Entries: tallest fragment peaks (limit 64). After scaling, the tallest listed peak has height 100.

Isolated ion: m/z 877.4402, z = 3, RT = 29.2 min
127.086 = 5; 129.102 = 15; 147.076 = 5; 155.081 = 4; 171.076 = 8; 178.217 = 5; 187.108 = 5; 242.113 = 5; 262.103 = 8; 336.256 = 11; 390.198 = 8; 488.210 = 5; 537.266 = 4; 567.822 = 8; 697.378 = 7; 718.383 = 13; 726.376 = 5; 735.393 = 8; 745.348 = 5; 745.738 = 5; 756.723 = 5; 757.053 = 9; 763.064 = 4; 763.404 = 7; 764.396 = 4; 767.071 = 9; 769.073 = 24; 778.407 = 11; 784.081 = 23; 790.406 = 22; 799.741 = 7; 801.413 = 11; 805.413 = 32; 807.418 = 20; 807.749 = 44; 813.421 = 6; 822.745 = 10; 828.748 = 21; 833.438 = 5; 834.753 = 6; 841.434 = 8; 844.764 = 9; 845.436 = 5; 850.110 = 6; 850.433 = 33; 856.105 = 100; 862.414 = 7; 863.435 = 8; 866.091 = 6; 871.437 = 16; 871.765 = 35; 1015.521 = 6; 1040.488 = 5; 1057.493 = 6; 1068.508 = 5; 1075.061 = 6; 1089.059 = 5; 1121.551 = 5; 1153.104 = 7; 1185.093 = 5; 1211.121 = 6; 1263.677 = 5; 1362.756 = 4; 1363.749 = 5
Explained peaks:
147.076	y(1)
262.103	y(2)
390.198	y(3)
488.210	b(4)
537.266	y(4)
567.822	y(9)++
745.348	b(6)
767.071	y(19)+++
805.413	y(20)+++
850.433	y(7)
856.105	precursor-CH4SO+++
871.437	precursor-H2O+++
871.765	precursor-NH3+++
1057.493	b(10)-CH4SO
1185.093	b(20)++
1263.677	y(10)
1362.756	y(11)
1363.749	y(11) iso1
Best match: TDDRKEGM[Oxidation]TAFVEKRKANFKDQ
Probability correct: 0.90
Modifications: oxidation on M8
Chemical formula: C111H180N34O38S
Monoisotopic mass: 2629.2918 Da
Precursor mass error: +2.6 ppm
Bond coverage: 12 of 21
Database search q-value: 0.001
From protein: Enoyl-CoA hydratase, mitochondrial (ECHS1, P30084)
Taxon: Homo sapiens
Observed mass: 2629.299 Da

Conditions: The sample derives from Homo sapiens. Sample details: extract: HLA-I bound peptides (immunoprecipitation). Was there a digestion step? No, the peptides were measured without protease treatment. MS instrument: Orbitrap Fusion Lumos | fragmentation: HCD.